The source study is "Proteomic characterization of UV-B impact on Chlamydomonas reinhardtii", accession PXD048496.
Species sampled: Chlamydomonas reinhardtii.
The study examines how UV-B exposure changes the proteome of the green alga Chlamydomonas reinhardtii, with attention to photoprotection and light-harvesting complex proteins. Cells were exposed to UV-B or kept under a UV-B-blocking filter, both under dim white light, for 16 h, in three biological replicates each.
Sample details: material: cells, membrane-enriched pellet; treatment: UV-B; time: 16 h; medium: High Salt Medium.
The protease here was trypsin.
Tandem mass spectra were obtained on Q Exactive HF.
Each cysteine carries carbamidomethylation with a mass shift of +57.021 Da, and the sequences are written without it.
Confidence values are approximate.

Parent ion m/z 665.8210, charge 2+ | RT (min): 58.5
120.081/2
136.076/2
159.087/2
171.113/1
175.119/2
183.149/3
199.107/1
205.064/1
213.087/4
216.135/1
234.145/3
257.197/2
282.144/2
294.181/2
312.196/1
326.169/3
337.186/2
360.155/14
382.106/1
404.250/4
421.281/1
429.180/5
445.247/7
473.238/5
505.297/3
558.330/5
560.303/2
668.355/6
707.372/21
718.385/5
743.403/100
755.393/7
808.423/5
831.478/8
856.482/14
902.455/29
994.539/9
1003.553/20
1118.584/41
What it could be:
* (pyro)-QIGM(ox)FSYTGLSK, very strong, 99%
Modifications: cyclisation to pyroglutamate on the N-terminus and oxidation on M4; Elemental formula: C60H91N13O19S; Precursor mass error: -0.0 ppm; Observed mass: 1329.627 Da
Assignments: imm F = 120.081; imm Y = 136.076; y2-H2O = 216.135; y2 = 234.145; b3 = 282.144; y6-NH3++ = 326.169; y4 = 404.250; b4 = 429.180; y5 = 505.297; y6 = 668.355; y7 = 755.393; y8 = 902.455
Likely co-fragmented peptide: LPDFLPETAAVR (2+), giving y1 = 175.119; b4 = 473.238; y7 = 743.403; y8 = 856.482; y9 = 1003.553; y10 = 1118.584